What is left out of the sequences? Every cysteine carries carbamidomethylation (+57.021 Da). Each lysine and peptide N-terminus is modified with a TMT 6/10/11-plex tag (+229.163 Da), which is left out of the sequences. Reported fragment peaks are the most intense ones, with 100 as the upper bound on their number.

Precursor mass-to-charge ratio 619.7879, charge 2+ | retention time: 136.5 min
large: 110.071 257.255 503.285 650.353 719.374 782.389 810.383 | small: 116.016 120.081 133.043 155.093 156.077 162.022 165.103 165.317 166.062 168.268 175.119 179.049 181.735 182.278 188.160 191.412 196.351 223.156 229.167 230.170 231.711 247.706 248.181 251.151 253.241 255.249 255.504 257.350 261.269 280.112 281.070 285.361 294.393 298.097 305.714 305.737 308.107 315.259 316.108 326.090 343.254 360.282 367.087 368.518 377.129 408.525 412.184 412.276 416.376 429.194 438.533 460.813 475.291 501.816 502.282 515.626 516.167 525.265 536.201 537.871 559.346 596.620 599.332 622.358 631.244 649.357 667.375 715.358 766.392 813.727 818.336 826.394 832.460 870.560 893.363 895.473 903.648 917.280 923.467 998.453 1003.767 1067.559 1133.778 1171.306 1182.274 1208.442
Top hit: LCFCLHC [fairly high, 95%]
Mods: only the fixed ones
Monoisotopic mass: 1237.5609 Da
Intensity explained: 67%
Measured neutral mass: 1237.561 Da
Annotated peaks: y1 +C = 179.049 | y2 +H = 316.108 | y3 +L = 429.194 | b1 +L = 343.254 | b2 +C = 503.285 | b3 +F = 650.353 | b4 +C = 810.383 | b5 +L = 923.467 | y2-H2O = 298.097 | a1 = 315.259 | a2 = 475.291 | a3 = 622.358 | a4 = 782.389 | a5 = 895.473 | internal LH-CO = 223.156 | internal LH = 251.151 | internal CF-CO = 280.112 | internal CF = 308.107 | imm(H) = 110.071 | imm(F) = 120.081 | imm(C(cam)) = 133.043 | intact tag = 230.170

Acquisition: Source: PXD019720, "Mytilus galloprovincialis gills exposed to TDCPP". Organism of origin: Mytilus galloprovincialis. Sample details: run type: fraction series; material: gills; mixed conditions: control, solvent control (acetone) and TDCPP 10 µg/L at 7 and 28 days; extract: high pH reversed-phase peptide fraction; fraction: fraction 7. Protein digestion was performed with trypsin. Analysis was carried out on LTQ Orbitrap Elite.